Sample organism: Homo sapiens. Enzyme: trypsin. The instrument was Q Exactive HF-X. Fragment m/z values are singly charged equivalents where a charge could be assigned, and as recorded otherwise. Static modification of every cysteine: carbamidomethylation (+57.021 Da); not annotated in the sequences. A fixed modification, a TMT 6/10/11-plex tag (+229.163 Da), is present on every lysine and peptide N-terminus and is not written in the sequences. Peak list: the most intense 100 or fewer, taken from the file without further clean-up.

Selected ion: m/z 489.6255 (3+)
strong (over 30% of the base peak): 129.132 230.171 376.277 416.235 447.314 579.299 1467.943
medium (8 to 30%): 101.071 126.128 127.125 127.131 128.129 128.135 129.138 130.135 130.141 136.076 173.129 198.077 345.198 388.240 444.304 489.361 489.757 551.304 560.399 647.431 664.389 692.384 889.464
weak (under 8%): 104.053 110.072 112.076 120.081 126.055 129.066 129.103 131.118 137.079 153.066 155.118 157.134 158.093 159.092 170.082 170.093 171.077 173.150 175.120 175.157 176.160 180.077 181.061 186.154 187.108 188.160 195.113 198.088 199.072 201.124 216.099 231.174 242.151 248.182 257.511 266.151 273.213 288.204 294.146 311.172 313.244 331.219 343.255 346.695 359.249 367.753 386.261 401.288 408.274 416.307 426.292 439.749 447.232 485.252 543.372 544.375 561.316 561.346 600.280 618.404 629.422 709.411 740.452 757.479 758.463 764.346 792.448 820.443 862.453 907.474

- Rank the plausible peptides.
  DAYLQSLAK
Certainty: 0.99

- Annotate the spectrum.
  376.277 y1; 447.314 y2; 560.399 y3; 647.431 y4; 345.198 b1; 416.235 b2; 579.299 b3; 692.384 b4; 820.443 b5; 907.474 b6; 359.249 y1-NH3; 543.372 y3-NH3; 629.422 y4-H2O; 757.479 y5-H2O; 758.463 y5-NH3; 889.464 b6-H2O; 388.240 a2; 551.304 a3; 664.389 a4; 792.448 a5; 173.129 int. SL-CO; 198.088 int. QS-H2O; 201.124 int. SL; 216.099 int. QS; 242.151 int. LQ; 101.071 immonium Q; 136.076 immonium Y; 230.171 intact tag; 126.128 reporter ion; 127.125 reporter ion; 127.131 reporter ion; 128.129 reporter ion; 128.135 reporter ion; 129.132 reporter ion; 129.138 reporter ion; 130.135 reporter ion; 130.141 reporter ion; 137.079 immonium Y+i; 231.174 intact tag+i

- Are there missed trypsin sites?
  Zero missed sites.

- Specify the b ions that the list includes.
  b1, b2, b3, b4, b5 and b6.

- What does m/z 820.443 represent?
  At m/z 820.443 the ion is b5, which denotes the first 5 residues (DAYLQ), charge 1+.